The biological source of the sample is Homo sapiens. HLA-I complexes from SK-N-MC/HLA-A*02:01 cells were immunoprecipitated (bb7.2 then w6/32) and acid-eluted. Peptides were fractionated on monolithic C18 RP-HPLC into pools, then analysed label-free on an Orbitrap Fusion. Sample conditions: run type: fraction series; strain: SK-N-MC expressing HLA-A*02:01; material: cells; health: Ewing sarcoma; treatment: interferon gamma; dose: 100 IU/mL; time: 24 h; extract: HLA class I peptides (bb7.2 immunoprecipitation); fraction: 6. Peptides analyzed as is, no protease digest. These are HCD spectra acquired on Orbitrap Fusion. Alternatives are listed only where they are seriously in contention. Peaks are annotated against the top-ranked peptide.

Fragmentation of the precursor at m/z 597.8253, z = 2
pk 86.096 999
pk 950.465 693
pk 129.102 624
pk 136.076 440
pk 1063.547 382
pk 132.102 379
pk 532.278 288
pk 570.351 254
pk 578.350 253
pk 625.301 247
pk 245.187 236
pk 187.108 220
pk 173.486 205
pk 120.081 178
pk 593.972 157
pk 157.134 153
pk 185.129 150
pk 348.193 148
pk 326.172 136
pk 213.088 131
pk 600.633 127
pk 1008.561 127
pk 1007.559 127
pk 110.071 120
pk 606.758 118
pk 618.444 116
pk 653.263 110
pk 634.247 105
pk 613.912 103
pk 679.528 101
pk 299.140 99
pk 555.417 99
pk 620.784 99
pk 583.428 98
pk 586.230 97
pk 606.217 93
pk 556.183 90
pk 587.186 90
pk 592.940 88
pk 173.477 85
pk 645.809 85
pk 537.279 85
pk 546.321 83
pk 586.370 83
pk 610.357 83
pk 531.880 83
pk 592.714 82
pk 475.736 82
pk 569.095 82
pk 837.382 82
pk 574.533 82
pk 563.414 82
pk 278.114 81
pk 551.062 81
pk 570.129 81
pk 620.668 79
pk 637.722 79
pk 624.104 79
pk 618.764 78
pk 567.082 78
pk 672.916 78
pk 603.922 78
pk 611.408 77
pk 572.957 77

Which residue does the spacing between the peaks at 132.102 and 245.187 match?
The spacing of 113.085 matches leucine or isoleucine (L/I), whose residue mass is 113.084.

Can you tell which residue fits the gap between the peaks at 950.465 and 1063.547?
The distance between the peaks is 113.082, which fits the residue mass of leucine or isoleucine (L/I), 113.084.

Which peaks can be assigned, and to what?
132.10 [y1 +L], 245.19 [y2 +L], 570.35 [y5 +PDL], 185.13 [b2 +AL], 348.19 [b3 +Y], 625.30 [b5 +YN], 837.38 [b7 +PD], 950.47 [b8 +L], 1063.55 [b9 +L], 157.13 [a2], 213.09 [PD internal], 278.11 [YN internal], 326.17 [PDL internal], 86.10 [L/I immonium], 136.08 [Y immonium]

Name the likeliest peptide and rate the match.
ALYYNPDLLL
Estimated confidence: very strong

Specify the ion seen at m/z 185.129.
That's b2 at m/z 185.129, in other words the first 2 residues (AL), charge 1+.